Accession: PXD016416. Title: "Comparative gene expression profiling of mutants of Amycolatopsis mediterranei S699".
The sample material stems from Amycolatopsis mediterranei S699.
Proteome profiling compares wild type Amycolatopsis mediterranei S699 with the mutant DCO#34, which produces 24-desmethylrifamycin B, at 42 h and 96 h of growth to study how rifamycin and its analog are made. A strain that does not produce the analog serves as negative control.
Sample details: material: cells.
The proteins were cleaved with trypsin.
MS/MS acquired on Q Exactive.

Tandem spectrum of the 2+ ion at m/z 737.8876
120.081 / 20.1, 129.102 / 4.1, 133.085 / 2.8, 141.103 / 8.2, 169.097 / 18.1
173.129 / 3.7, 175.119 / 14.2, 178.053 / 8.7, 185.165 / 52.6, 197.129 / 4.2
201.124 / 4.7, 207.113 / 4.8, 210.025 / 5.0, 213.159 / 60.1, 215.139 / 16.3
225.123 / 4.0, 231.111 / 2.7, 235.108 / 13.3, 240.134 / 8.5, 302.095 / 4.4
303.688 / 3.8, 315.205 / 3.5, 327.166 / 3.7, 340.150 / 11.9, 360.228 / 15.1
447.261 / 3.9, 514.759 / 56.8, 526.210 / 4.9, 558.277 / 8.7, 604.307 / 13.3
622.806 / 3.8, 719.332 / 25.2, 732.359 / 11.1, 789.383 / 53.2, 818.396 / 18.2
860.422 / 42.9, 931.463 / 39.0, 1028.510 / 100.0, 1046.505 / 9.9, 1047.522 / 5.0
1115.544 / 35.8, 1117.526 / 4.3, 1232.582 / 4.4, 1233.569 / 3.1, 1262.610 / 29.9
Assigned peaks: 175.119 [y1]; 732.359 [y7]; 789.383 [y8]; 860.422 [y9]; 931.463 [y10]; 1028.510 [y11]; 514.759 [y11++]; 1115.544 [y12]; 558.277 [y12++]; 1262.610 [y13]; 213.159 [b2]; 360.228 [b3]; 447.261 [b4]; 622.806 [y13-H2O++]; 185.165 [a2]; 141.103 [int(PA-CO)]; 169.097 [int(PA)]; 207.113 [int(FS-CO)]; 235.108 [int(FS)]; 240.134 [int(PAA)]; 327.166 [int(SPAA)]; 120.081 [F immonium]
Candidate peptides:
1) IVFSPAAGGSNEAVR - very high
Chemical formula: C64H103N19O21 | Precursor error: +2.1 ppm | Intensity explained: 78% | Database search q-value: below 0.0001 | Protein match: O-phosphoserine sulfhydrylase (RAM_39620, A0A9R0UCZ9) | Residues: 113-127 | Species: Amycolatopsis mediterranei | Order not fixed by the main ion series: I1-V2, G9-V14